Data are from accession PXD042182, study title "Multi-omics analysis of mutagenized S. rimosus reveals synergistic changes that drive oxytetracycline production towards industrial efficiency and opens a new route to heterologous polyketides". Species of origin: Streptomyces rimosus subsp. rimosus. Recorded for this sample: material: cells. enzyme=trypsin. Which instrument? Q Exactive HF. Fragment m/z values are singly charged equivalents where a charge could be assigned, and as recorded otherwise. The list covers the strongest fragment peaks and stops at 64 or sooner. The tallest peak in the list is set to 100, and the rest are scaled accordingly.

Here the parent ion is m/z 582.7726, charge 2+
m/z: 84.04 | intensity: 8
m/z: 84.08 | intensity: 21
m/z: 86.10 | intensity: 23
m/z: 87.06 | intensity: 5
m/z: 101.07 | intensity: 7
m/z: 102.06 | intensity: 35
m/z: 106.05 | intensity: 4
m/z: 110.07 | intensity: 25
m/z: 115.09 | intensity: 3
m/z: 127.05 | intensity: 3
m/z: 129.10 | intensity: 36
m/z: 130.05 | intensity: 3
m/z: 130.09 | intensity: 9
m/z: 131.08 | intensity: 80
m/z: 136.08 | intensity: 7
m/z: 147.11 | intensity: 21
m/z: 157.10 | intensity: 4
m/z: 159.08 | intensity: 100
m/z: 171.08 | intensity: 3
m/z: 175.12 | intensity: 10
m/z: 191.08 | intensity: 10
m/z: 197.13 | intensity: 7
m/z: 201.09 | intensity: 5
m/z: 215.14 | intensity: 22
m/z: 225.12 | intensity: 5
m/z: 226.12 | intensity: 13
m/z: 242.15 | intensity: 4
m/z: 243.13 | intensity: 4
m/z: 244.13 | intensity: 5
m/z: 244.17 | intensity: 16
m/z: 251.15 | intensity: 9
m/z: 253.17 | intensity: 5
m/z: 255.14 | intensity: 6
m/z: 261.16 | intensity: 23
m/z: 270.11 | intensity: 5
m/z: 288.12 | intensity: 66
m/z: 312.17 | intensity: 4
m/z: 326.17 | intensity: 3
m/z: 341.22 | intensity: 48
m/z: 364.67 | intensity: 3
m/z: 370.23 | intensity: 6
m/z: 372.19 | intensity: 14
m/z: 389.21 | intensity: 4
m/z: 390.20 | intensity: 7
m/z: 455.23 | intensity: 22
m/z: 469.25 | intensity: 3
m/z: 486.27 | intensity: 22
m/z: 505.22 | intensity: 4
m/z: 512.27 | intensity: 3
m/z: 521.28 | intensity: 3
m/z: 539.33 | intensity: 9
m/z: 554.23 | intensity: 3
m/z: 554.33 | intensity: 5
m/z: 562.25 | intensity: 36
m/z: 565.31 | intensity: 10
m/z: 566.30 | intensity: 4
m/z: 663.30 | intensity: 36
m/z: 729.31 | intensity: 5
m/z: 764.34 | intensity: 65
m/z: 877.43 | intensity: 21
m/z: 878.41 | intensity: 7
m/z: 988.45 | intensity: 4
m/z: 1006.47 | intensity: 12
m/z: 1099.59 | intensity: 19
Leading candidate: SAELTTGDENK [very strong]
Modifications: none
Molecular formula: C46H77N13O22
Precursor mass error: +0.0 ppm
Explained intensity: 68%
Bonds covered: 8 of 10
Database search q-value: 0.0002
Protein match: ATP-dependent zinc metalloprotease FtsH (ftsH1, A0ABY3Z1S7)
Observed mass: 1163.531 Da
Fragment annotation: b2 (159.08) | a2 (131.08) | b3 (288.12) | y7 (764.34) | y1-H2O (129.10) | y6 (663.30) | y5 (562.25) | immonium E (102.06) | immonium L/I (86.10) | y2 (261.16) | internal-LT (215.14) | y1 (147.11) | y8 (877.43) | immonium K-NH3 (84.08) | y3-H2O (372.19) | y9 (1006.47) | y1-NH3 (130.09) | immonium E-H2O (84.04) | internal-LT-H2O (197.13) | y3 (390.20) | internal-AE (201.09) | b3-H2O (270.11) | y2-NH3 (244.13) | immonium N (87.06) | internal-EL-H2O (225.12) | y9-H2O (988.45) | internal-EL (243.13)